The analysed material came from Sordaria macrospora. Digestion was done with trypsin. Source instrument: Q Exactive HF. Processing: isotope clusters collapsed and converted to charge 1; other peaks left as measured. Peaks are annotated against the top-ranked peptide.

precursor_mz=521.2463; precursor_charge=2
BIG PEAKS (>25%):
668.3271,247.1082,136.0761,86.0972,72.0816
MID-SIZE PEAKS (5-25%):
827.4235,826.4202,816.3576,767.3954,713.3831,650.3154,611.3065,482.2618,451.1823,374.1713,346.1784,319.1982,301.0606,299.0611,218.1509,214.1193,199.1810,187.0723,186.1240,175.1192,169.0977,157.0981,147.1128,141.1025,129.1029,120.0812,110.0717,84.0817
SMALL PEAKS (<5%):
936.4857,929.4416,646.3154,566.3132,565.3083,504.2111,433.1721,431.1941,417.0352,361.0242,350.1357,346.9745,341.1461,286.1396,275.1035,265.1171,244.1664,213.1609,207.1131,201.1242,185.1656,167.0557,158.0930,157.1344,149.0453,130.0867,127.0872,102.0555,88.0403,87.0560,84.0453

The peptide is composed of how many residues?
Residues: 9.

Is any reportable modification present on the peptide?
Yes: cyclisation to pyroglutamate on the N-terminus.

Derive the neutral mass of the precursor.
By the relation M = (m/z − 1.00728) × 2, M is 1040.478 Da.

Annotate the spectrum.
147.1128 (y1), 218.1509 (y2), 319.1982 (y3), 482.2618 (y4), 611.3065 (y5), 668.3271 (y6), 767.3954 (y7), 275.1035 (b2), 374.1713 (b3), 431.1941 (b4), 129.1029 (y1-H2O), 130.0867 (y1-NH3), 201.1242 (y2-NH3), 650.3154 (y6-H2O), 84.0453 (a1), 247.1082 (a2), 346.1784 (a3), 157.0981 (VG internal), 187.0723 (GE internal), 265.1171 (YT internal), 286.1396 (VGE internal), 350.1357 (GEY internal), 451.1823 (GEYT internal), 72.0816 (imm(V)), 84.0817 (imm(K-NH3)), 102.0555 (imm(E)), 136.0761 (imm(Y))

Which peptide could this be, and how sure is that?
(pyro)-QYVGEYTAK
Confidence: 0.99

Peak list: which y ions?
y1, y2, y3, y4, y5, y6 and y7.